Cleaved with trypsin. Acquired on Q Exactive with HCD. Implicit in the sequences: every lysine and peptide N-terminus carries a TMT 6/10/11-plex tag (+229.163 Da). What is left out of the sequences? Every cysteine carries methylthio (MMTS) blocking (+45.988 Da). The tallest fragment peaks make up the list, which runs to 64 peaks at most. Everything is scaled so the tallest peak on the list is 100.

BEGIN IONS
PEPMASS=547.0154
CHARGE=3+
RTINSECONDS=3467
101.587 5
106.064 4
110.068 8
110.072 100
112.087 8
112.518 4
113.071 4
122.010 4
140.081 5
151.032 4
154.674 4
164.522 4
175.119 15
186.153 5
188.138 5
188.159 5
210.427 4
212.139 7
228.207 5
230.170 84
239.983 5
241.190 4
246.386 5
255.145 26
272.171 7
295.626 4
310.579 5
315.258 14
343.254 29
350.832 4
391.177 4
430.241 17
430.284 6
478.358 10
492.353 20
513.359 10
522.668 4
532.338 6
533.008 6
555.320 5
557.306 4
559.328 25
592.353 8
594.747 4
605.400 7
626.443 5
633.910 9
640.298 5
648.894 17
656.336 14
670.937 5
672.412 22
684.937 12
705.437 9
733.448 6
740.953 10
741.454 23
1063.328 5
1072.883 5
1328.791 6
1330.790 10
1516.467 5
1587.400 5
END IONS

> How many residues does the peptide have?
Residue count: 11.

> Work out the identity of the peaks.
112.087 → immonium R-17
175.119 → y1
230.170 → tag ion
255.145 → y2-17
272.171 → y2
315.258 → a1
343.254 → b1
430.241 → y4
492.353 → b5^2+
513.359 → b3
592.353 → y9^2+
605.400 → b7^2+
626.443 → b4
633.910 → b8^2+
648.894 → y10^2+
656.336 → y6

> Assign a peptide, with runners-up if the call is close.
1. IIGLKPEGTPR (prob. 0.99)

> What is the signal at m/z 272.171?
The identity of the m/z 272.171 peak is y2: the last 2 residues (PR), charge 1+.

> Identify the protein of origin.
Sodium/potassium-transporting ATPase subunit beta-3 (ATP1B3, Q9GLC3), residues 178 to 188.

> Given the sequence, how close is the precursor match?
A theoretical m/z of 547.0151 puts the error at +0.6 ppm.